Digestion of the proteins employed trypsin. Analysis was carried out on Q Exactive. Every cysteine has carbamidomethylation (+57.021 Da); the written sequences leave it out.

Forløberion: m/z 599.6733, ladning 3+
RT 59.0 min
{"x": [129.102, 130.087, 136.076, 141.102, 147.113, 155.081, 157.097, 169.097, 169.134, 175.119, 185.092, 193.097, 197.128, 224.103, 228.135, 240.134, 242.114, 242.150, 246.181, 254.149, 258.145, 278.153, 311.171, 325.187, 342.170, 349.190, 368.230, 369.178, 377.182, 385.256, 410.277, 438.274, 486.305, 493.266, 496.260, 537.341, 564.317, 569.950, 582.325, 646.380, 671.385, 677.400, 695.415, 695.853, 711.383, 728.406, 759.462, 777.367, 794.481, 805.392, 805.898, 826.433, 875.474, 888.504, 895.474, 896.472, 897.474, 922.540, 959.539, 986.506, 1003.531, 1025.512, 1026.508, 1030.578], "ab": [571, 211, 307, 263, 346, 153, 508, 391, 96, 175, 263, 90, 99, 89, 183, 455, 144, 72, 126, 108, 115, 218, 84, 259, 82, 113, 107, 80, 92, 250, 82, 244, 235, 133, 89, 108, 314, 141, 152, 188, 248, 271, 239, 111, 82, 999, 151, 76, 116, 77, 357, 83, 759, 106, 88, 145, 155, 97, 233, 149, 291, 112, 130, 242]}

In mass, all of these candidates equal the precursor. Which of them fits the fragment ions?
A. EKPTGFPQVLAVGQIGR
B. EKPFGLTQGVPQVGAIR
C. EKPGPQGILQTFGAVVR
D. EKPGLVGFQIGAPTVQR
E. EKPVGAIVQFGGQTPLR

E, sequence EKPVGAIVQFGGQTPLR.

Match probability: 0.99
Assignments: 728.406 = y7, 875.474 = y8, 129.102 = internal-VG-CO, 157.097 = internal-VG, 240.134 = b2-H2O, 169.097 = b3-H2O²⁺, 564.317 = b6-H2O, 1003.531 = y9, 677.400 = b7-H2O, 325.187 = internal-PVGA, 385.256 = y3, 671.385 = y6, 438.274 = internal-PVGAI, 695.415 = b7, 486.305 = y4, 228.135 = internal-VQ, 175.119 = y1, 582.325 = b6, 986.506 = y9-NH3, 493.266 = y9-H2O²⁺, 794.481 = b8, 258.145 = b2, 254.149 = internal-PVG, 537.341 = internal-PVGAIV, 368.230 = y3-NH3, 197.128 = internal-PV, 922.540 = b9, 169.134 = internal-PV-CO, 711.383 = y7-NH3, 242.150 = internal-GAI
Probable second peptide in the scan: SPGYGGLHEAGGTLFAMK [z=3] - 147.113 = y1, 185.092 = b2, 242.114 = b3, 278.153 = y2, 349.190 = y3, 496.260 = y4, 895.474 = y9